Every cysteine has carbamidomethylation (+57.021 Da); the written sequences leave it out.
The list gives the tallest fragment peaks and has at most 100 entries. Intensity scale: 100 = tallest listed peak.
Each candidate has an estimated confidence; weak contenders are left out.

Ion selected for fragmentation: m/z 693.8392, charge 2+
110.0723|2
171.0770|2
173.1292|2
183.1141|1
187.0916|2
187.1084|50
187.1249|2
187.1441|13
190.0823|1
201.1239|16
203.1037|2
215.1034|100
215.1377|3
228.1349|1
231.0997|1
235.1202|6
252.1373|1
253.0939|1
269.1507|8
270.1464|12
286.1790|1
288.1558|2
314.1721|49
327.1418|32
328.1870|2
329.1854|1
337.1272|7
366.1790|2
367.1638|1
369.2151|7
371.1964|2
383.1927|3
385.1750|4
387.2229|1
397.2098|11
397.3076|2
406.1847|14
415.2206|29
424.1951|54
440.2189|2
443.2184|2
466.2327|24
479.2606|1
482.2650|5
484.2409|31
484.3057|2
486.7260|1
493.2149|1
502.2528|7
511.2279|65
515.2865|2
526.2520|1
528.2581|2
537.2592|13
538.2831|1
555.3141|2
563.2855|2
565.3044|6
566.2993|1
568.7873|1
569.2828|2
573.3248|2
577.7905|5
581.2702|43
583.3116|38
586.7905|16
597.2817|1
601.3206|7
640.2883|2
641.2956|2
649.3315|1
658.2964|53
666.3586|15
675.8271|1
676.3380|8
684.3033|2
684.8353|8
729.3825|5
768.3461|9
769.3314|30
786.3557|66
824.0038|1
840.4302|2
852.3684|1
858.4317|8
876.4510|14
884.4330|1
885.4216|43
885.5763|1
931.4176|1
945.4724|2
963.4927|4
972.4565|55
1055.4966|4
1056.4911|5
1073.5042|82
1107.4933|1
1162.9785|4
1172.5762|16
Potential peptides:
1. DVVTSVQFSPHGN (99%)
Modifications: none
Chemical formula: C60H91N17O21
Monoisotopic mass: 1385.6575 Da
Intensity explained: 82%
Bonds covered: 10 of 12
Residues whose order the peaks leave open: D1-V2, G12-N13
Annotation: {"110.07": "imm(H)", "173.13": "internal-VT-CO", "183.11": "internal-VT-H2O", "187.11": "a2", "190.08": "y2", "201.12": "internal-VT", "215.10": "b2", "228.13": "internal-VQ", "235.12": "internal-PH", "270.15": "internal-VTS-H2O", "286.18": "a3", "288.16": "internal-VTS", "314.17": "b3", "327.14": "y3", "387.22": "a4", "397.21": "b4-H2O", "406.18": "y4-H2O", "415.22": "b4", "424.20": "y4", "443.22": "y8 2+", "484.24": "b5-H2O", "493.21": "y5-H2O", "502.25": "b5", "511.23": "y5", "537.26": "y10 2+", "573.32": "a6", "577.79": "y11-H2O 2+", "583.31": "b6-H2O", "586.79": "y11 2+", "601.32": "b6", "640.29": "y6-H2O", "658.30": "y6", "684.84": "p-H2O 2+", "729.38": "b7", "768.35": "y7-H2O", "769.33": "y7-NH3", "786.36": "y7", "858.43": "b8-H2O", "876.45": "b8", "885.42": "y8", "945.47": "b9-H2O", "972.46": "y9", "1055.50": "y10-H2O", "1056.49": "y10-H2O isotope", "1073.50": "y10", "1172.58": "y11"}

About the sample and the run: The biological material was derived from Homo sapiens. Dissociation method: HCD.